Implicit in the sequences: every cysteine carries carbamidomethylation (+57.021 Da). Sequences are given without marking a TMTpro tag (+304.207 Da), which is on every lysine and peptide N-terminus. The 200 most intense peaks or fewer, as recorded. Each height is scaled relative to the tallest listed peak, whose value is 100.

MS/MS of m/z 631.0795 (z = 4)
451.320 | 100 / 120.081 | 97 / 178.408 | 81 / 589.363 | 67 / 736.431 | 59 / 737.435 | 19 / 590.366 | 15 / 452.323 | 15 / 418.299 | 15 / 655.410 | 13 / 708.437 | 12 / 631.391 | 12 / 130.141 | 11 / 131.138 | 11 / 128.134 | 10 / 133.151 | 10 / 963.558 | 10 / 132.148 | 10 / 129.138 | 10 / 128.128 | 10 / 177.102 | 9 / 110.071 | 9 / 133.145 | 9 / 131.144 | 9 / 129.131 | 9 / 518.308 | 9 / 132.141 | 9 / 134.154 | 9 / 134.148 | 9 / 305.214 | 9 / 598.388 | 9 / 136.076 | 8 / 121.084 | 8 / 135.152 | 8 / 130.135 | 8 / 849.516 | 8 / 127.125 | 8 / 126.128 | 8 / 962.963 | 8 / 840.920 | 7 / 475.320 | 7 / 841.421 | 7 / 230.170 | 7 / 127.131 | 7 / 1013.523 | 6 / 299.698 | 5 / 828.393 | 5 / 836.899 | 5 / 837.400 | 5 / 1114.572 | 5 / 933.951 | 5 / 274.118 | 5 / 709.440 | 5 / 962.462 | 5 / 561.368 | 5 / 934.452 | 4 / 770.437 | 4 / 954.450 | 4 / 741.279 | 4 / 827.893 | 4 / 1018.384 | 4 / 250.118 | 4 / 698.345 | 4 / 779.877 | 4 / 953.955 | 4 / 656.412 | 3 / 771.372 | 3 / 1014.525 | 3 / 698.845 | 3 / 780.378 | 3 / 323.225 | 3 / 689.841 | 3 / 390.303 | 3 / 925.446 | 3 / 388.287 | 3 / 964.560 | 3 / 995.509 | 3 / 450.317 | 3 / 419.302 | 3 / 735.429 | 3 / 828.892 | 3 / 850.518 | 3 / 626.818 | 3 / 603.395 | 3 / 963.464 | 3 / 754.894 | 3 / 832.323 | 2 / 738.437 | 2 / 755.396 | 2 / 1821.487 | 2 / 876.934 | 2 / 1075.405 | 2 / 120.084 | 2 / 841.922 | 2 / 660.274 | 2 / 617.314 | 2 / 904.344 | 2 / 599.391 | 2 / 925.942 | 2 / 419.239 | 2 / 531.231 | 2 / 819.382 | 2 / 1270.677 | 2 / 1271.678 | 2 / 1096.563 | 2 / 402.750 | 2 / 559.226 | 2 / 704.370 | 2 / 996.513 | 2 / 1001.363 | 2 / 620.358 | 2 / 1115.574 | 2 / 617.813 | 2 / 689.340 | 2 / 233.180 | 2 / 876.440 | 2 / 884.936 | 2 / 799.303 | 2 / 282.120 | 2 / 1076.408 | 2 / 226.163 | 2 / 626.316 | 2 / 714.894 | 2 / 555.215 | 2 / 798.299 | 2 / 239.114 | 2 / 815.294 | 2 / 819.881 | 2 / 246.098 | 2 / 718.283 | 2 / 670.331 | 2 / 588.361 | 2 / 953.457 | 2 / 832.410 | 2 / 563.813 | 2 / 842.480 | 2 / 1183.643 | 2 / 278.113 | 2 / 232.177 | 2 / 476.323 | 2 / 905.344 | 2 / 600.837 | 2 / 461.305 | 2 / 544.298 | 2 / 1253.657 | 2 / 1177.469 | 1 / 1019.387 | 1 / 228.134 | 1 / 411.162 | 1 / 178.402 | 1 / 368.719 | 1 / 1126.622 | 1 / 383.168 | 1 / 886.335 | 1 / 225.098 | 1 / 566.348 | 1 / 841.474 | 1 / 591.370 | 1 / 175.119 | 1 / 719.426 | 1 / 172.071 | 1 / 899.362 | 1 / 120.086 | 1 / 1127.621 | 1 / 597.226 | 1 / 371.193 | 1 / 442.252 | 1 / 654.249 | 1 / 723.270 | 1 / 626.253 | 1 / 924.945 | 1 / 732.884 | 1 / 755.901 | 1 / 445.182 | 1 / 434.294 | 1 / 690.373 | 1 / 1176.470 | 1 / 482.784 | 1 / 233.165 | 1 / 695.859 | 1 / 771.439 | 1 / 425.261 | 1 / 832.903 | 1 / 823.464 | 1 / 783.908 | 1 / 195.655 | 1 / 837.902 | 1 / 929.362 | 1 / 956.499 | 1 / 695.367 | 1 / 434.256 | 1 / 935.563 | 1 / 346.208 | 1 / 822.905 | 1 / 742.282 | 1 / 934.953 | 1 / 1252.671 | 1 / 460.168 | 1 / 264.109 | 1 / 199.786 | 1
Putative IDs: {"IGNFLNYGSHTGDADGFK": "99%"}
PTMs: only the fixed ones
Theoretical neutral mass: 2520.2894 Da
Precursor error: -0.2 ppm
Bond coverage: 17 of 17
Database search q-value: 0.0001
From protein: Inverted formin-2 (INF2, Q27J81)
Location: 764-781
Protein's organism: Homo sapiens
Observed mass: 2520.289 Da
Marked peaks:
451.320 → y1
120.081 → F immonium
589.363 → b3
736.431 → b4
737.435 → b4 iso1
590.366 → b3 iso1
452.323 → y1 iso1
418.299 → b1
655.410 → y3
708.437 → a4
130.141 → tag reporter
131.138 → tag reporter
128.134 → tag reporter
133.151 → tag reporter
963.558 → b6
132.148 → tag reporter
129.138 → tag reporter
128.128 → tag reporter
110.071 → H immonium
133.145 → tag reporter
131.144 → tag reporter
129.131 → tag reporter
132.141 → tag reporter
134.154 → tag reporter
134.148 → tag reporter
305.214 → cleaved tag
598.388 → y2
136.076 → Y immonium
121.084 → F immonium iso1
135.152 → tag reporter
130.135 → tag reporter
849.516 → b5
127.125 → tag reporter
126.128 → tag reporter
962.963 → b16++ iso1
840.920 → b13++
475.320 → b2
841.421 → b13++ iso1
127.131 → tag reporter
1013.523 → y7
299.698 → y2++
828.393 → y13-NH3++
836.899 → y13++
837.400 → y13++ iso1
1114.572 → y8
933.951 → b15++
709.440 → a4 iso1
962.462 → b16++
561.368 → a3
934.452 → b15++ iso1
770.437 → y4
954.450 → b16-NH3++ iso1
827.893 → y13-H2O++
250.118 → int. NY-CO
698.345 → y11++
779.877 → y12++
953.955 → b16-NH3++
656.412 → y3 iso1
1014.525 → y7 iso1
698.845 → y11++ iso1
780.378 → y12++ iso1
689.841 → y11-H2O++ iso1
390.303 → a1
925.446 → b15-NH3++
964.560 → b6 iso1
995.509 → y7-H2O
419.302 → b1 iso1
828.892 → y13-NH3++ iso1
850.518 → b5 iso1
626.818 → parent-NH3++++
963.464 → b16++ iso2
754.894 → b11++
738.437 → b4 iso2
755.396 → b11++ iso1
876.934 → b14++ iso1
841.922 → b13++ iso2
617.314 → y9-H2O++
599.391 → y2 iso1
925.942 → b15-NH3++ iso1
1270.677 → b9
1271.678 → b9 iso1
1096.563 → y8-H2O
704.370 → b10++
996.513 → y7-H2O iso1
1115.574 → y8 iso1
617.813 → y9-H2O++ iso1
689.340 → y11-H2O++
876.440 → b14++
282.120 → int. GSH
226.163 → y1++
626.316 → y9++
239.114 → int. HT
953.457 → b16-H2O++
832.410 → b13-NH3++
1183.643 → b8
278.113 → int. NY
476.323 → b2 iso1
1253.657 → b9-NH3
228.134 → int. LN
411.162 → int. HTGD
1126.622 → b7
383.168 → int. GSHT
225.098 → int. SH
841.474 → y5
591.370 → b3 iso2
172.071 → int. GN
1127.621 → b7 iso1
924.945 → b15-H2O++
755.901 → b11++ iso2
445.182 → int. YGSH
434.294 → y1-NH3
695.859 → b10-NH3++
771.439 → y4 iso1
823.464 → y5-H2O
837.902 → y13++ iso2
956.499 → y6
695.367 → b10-H2O++
935.563 → a6
934.953 → b15++ iso2
1252.671 → b9-H2O
264.109 → int. GSH-H2O

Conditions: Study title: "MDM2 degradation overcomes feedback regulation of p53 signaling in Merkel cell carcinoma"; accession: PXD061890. Derived from Homo sapiens. The protease here was trypsin. Instrument: Orbitrap Fusion Lumos (fragmentation by HCD).